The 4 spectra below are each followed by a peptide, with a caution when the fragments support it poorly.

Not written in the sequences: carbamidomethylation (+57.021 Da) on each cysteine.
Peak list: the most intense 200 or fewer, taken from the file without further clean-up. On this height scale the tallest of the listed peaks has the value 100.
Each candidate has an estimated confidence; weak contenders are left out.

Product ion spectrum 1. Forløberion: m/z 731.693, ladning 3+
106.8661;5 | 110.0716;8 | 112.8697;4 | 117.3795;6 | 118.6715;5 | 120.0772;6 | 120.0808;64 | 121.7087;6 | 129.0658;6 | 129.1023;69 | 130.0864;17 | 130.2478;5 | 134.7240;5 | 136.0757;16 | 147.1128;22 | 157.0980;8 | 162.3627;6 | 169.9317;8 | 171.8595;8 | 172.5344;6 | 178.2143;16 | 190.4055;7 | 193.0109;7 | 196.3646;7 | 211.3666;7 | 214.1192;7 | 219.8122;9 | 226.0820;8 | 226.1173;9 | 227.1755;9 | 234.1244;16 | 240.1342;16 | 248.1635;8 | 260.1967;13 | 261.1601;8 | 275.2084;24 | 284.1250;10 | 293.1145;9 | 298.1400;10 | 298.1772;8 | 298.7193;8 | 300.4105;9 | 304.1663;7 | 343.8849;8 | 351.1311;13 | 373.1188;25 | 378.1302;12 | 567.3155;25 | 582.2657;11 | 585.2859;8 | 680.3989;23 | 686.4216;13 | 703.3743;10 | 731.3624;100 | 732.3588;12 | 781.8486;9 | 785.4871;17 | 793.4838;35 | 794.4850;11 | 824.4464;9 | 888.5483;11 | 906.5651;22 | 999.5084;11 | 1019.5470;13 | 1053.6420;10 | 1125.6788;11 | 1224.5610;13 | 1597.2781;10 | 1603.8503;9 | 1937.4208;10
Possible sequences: no reliable match

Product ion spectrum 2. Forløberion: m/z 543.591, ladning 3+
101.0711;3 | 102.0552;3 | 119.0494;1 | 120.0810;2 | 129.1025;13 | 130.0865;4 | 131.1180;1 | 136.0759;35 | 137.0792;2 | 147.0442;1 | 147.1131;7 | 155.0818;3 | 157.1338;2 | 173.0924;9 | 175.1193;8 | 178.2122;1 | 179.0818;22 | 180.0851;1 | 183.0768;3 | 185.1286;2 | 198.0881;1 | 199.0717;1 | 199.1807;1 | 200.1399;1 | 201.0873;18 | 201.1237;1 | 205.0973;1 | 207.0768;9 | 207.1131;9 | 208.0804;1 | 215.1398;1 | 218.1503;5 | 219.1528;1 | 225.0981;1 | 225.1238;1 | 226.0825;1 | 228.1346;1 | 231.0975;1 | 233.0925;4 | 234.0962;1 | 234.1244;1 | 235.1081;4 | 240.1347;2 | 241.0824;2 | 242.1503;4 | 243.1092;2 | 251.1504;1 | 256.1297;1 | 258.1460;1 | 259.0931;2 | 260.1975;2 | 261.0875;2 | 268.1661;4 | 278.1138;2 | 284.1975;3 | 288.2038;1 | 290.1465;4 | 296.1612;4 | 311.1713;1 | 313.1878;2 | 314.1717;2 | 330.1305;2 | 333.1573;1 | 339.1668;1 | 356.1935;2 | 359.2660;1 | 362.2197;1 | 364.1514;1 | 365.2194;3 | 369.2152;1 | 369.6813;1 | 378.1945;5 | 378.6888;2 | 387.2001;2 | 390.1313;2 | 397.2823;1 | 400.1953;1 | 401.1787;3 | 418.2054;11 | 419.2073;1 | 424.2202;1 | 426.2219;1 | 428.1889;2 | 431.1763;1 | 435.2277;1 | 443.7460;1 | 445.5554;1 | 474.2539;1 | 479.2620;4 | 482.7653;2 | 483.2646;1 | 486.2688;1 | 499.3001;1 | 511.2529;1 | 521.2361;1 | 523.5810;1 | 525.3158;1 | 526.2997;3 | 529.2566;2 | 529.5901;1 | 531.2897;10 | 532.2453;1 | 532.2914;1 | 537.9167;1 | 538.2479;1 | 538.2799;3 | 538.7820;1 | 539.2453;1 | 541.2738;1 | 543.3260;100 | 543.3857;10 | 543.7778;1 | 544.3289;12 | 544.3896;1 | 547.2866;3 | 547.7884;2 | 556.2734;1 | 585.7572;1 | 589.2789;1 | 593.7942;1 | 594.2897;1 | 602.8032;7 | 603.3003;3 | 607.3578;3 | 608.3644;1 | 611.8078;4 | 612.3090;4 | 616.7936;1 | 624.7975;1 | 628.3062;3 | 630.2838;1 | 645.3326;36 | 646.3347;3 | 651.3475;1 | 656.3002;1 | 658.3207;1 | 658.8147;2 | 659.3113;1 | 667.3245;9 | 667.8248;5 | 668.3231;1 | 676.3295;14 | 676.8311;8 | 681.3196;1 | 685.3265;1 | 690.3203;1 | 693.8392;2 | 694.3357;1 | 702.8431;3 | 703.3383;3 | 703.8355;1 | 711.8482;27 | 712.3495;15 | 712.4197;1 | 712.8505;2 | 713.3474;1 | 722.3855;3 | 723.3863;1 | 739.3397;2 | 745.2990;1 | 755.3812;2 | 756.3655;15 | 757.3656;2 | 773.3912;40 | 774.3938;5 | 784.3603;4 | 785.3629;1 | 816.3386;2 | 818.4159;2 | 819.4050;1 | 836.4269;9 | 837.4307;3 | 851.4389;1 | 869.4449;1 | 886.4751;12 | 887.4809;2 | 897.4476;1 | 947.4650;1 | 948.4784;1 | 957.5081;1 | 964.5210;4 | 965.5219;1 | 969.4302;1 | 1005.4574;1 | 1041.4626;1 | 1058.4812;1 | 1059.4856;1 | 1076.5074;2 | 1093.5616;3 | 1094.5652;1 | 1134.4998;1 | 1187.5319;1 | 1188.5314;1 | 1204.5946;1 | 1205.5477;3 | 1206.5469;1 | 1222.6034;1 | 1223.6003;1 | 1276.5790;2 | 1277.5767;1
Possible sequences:
1. [Acetyl]-YAEEEKNDKNFAK via the M+1 peak, secure
PTMs: acetylation on the N-terminus
Backbone bonds with an ion: 12 of 12
Fragment annotation: immonium E 102.0552 | immonium F 120.0810 | y1-H2O 129.1025 | y1-NH3 130.0865 | immonium Y 136.0759 | immonium Y iso1 137.0792 | y1 147.1131 | y2-H2O 200.1399 | y2-NH3 201.1237 | y2 218.1503 | y2 iso1 219.1528 | y4^2 240.1347 | int AEE 330.1305 | int NFA 333.1573 | y3 365.2194 | y8-NH3^2 474.2539 | y4 479.2620 | y8^2 482.7653 | y8^2 iso1 483.2646 | int KNDK 486.2688 | y9-H2O^2 538.2799 | y9-H2O^2 iso1 538.7820 | y9^2 547.2866 | y9^2 iso1 547.7884 | y10-H2O^2 602.8032 | y10-H2O^2 iso1 603.3003 | y5 607.3578 | y5 iso1 608.3644 | y10^2 611.8078 | y10^2 iso1 612.3090 | y11-H2O^2 667.3245 | y11-H2O^2 iso1 667.8248 | y11-H2O^2 iso2 668.3231 | y11^2 676.3295 | y11^2 iso1 676.8311 | y12-H2O^2 702.8431 | y12-NH3^2 703.3383 | y12-NH3^2 iso1 703.8355 | y12^2 711.8482 | y12^2 iso1 712.3495 | y12^2 iso2 712.8505 | y12^2 iso3 713.3474 | y6 722.3855 | y6 iso1 723.3863 | y7-H2O 818.4159 | y7-NH3 819.4050 | y7 836.4269 | y7 iso1 837.4307 | y8 964.5210 | y8 iso1 965.5219 | y9 1093.5616 | y9 iso1 1094.5652 | y10-H2O 1204.5946 | y10 1222.6034 | y10 iso1 1223.6003

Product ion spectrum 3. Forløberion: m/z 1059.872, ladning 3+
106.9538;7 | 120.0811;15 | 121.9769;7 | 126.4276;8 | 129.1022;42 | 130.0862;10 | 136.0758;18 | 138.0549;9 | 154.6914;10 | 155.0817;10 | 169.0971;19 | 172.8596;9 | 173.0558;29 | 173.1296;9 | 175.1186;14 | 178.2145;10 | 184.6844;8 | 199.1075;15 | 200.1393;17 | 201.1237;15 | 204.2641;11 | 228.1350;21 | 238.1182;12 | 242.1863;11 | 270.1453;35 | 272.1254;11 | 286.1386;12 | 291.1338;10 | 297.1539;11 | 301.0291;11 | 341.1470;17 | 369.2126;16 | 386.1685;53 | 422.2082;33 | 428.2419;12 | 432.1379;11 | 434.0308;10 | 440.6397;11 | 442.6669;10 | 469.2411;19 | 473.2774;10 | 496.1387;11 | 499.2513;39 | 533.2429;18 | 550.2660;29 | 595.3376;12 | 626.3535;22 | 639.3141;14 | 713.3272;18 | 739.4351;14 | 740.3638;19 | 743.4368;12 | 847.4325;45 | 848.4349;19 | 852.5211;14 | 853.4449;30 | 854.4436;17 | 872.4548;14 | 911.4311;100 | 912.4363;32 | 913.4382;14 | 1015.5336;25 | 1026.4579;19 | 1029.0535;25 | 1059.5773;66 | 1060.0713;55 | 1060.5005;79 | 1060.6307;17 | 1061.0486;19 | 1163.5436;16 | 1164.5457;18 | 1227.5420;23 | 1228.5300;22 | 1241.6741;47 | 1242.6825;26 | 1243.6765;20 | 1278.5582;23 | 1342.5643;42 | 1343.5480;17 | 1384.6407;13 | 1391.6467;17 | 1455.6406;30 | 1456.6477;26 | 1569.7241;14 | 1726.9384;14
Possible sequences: unidentified

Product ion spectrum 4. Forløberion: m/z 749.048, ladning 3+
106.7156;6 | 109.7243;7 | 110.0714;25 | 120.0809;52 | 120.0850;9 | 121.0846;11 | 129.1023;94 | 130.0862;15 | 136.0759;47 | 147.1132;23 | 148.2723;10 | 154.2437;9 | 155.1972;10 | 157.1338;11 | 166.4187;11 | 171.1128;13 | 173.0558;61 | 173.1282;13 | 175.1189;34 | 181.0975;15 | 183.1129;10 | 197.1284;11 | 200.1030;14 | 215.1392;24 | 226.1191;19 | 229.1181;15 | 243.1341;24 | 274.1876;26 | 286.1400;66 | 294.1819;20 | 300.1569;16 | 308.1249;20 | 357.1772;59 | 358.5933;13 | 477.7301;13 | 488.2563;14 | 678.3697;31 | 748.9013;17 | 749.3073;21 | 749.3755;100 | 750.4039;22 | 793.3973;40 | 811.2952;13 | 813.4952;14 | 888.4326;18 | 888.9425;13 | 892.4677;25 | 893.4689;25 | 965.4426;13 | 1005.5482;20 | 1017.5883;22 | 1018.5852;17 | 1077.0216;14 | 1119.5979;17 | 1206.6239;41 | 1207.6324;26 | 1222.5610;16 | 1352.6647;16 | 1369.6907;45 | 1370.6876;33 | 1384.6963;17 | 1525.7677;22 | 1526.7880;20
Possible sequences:
1. [Acetyl]-ELALSYGVYSNLVDNNFKR via the M+1 peak, secure
PTMs: acetylation on the N-terminus
Backbone bonds with an ion: 10 of 18
Fragment annotation: immonium F 120.0809 | immonium F iso1 121.0846 | immonium Y 136.0759 | y1 175.1189 | int SYG 308.1249 | y5 678.3697 | y6 793.3973 | y15^2 888.4326 | y15^2 iso1 888.9425 | y7 892.4677 | y7 iso1 893.4689 | y8 1005.5482 | y9 1119.5979 | y10 1206.6239 | y10 iso1 1207.6324 | b11-NH3 1222.5610 | b12 1352.6647 | y11 1369.6907 | y11 iso1 1370.6876 | y13 1525.7677 | y13 iso1 1526.7880

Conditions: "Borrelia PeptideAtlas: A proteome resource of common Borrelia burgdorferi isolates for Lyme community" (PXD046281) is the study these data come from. The sample was obtained from Borreliella burgdorferi. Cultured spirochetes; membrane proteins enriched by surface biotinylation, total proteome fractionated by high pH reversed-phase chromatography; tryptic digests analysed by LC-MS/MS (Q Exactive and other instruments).